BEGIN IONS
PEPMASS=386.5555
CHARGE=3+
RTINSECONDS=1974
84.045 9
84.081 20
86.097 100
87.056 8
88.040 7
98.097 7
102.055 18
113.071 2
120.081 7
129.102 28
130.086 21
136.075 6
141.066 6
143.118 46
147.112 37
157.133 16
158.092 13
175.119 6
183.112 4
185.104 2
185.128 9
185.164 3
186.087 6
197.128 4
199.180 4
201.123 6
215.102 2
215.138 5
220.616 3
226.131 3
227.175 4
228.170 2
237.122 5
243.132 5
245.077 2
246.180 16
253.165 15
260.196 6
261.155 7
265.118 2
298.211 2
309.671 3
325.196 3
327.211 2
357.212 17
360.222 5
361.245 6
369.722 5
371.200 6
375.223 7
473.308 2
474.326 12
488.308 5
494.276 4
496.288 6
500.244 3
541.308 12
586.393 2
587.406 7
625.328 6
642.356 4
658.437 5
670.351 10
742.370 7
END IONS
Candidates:
* [Carbamidomethyl]-LRVDEIEVK (likely, 75%)
* LRVD[Carbamidomethyl]EIEVK (unlikely, 10%)
The site of the modification is ambiguous.
Protein: Acetyl-coa carboxylase (ACC1, B7G7S4)
Location: 1306-1314
Species: Phaeodactylum tricornutum
Peak assignments (best match): y1 (147.11), y2 (246.18), y3 (375.22), y4 (488.31), y8(2+) (494.28), b2 (327.21), b4 (541.31), b5 (670.35), y1-H2O (129.10), y1-NH3 (130.09), y2-H2O (228.17), y3-H2O (357.21), a1 (143.12), a5 (642.36), internal VD (215.10), internal EI-CO (215.14), internal EI (243.13), internal DE (245.08), internal RVD (371.20), internal RVDE (500.24), imm. E-H2O (84.05), imm. K-NH3 (84.08), imm. L/I (86.10), imm. D (88.04), imm. E (102.06)

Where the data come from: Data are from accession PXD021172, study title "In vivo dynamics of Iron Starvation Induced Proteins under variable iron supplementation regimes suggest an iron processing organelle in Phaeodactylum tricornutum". The sample under study is from Phaeodactylum tricornutum. The proteins were cleaved with trypsin. MS/MS acquired on Q Exactive Plus.